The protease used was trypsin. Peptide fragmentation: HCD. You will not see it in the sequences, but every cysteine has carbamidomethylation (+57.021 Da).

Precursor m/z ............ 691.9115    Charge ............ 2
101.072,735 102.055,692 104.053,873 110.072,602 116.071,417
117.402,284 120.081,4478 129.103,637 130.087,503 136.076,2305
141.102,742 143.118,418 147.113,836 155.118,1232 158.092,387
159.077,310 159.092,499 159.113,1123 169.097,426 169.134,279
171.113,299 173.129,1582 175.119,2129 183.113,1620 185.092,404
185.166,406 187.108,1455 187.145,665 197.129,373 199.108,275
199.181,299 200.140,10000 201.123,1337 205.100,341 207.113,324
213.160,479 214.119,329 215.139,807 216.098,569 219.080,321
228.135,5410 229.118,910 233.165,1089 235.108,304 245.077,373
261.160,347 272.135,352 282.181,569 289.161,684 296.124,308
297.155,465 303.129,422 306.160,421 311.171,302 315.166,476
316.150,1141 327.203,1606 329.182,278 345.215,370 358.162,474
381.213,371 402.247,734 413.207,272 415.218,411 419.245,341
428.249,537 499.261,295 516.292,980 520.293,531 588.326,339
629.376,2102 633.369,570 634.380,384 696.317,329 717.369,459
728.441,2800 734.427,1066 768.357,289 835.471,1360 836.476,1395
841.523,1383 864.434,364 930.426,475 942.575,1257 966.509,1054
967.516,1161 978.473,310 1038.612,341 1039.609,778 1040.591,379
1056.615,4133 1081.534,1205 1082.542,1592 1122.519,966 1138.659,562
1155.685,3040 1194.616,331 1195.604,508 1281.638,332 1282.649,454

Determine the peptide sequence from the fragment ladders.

The uncharged mass of the precursor at m/z 691.9115 (2+) is 1381.808 Da.

Reading from the C-terminal end, the y series starts at water plus a proton (19.018):
y1 175.119: +156.101 = R
y2 289.161: +114.042 = N
y3 402.247: +113.086 = L/I
y4 516.292: +114.045 = N
y5 629.376: +113.084 = L/I
y6 728.441: +99.065 = V
y7 841.523: +113.082 = L/I
y8 942.575: +101.052 = T
y9 1056.615: +114.040 = N
y10 1155.685: +99.070 = V
Remaining mass between the last y ion and MH+: 227.13 = a gap (could be A + R, or L/I + N, or Q + V, in either order)

Stepping through the b ions from the N-terminus, beginning from a proton (1.007):
b2 228.135: +227.128 = a gap (could be A + R, or L/I + N, or Q + V, in either order)
b3 327.203: +99.068 = V

These singly charged ions give only part of the sequence: [227.128]VNTLVLNLNR. Leu and Ile weigh the same, so both are written L.

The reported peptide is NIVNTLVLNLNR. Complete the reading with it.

227.128 = NI (calculated 227.127)
The peptide's calculated mass is 1381.804 Da.

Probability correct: 0.99
Peak annotations:
| m/z | ion |
|---|---|
| 175.119 | y1 |
| 289.161 | y2 |
| 402.247 | y3 |
| 516.292 | y4 |
| 629.376 | y5 |
| 728.441 | y6 |
| 841.523 | y7 |
| 942.575 | y8 |
| 1056.615 | y9 |
| 1155.685 | y10 |
| 228.135 | b2 |
| 327.203 | b3 |
| 158.092 | y1-NH3 |
| 272.135 | y2-NH3 |
| 499.261 | y4-NH3 |
| 1038.612 | y9-H2O |
| 520.293 | y9-NH3++ |
| 1138.659 | y10-NH3 |
| 200.140 | a2 |
| 185.166 | internal-IV-CO |
| 187.145 | internal-TL-CO |
| 197.129 | internal-TL-H2O |
| 213.160 | internal-IV |
| 214.119 | internal-VN |
| 215.139 | internal-TL |
| 216.098 | internal-NT |
| 297.155 | internal-VNT-H2O |
| 311.171 | internal-NTL-H2O |
| 315.166 | internal-VNT |
| 329.182 | internal-NTL |
| 428.249 | internal-IVNT |